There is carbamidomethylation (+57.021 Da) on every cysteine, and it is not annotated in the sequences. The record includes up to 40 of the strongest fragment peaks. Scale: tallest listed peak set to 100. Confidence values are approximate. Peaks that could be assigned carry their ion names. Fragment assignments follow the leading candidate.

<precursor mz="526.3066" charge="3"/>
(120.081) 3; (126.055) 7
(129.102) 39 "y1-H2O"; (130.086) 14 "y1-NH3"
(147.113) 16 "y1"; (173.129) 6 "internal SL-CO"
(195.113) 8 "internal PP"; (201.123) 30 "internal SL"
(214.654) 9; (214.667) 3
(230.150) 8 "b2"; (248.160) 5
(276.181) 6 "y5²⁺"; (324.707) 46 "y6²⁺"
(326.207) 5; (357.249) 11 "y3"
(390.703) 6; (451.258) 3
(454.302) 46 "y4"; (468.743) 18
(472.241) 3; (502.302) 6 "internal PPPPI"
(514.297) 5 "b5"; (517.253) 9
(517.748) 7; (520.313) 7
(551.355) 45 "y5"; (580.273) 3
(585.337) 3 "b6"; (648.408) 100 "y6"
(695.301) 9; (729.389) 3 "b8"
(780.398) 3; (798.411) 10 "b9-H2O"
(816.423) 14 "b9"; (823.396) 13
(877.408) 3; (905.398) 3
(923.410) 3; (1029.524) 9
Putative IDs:
#1 TKNGIAGSSLPPPPIK (99%)
PTMs: none; Chemical formula: C71H121N19O21; Calculated monoisotopic mass: 1575.8984 Da; Precursor mass error: -0.3 ppm; Share of listed intensity explained: 76%; Bond coverage: 10 of 15; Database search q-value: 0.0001; Source protein: YTH domain-containing family protein 2 (Ythdf2, Q91YT7); Location: 255-270; Organism: Mus musculus; Neutral mass: 1575.898 Da

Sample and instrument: The sample is from Mus musculus. Experimental condition: strain: mHippoE-2; material: hippocampal cell line lysate; extract: RNA pulldown, streptavidin-agarose, biotin elution. enzyme=trypsin. The measurements were made on Q Exactive HF.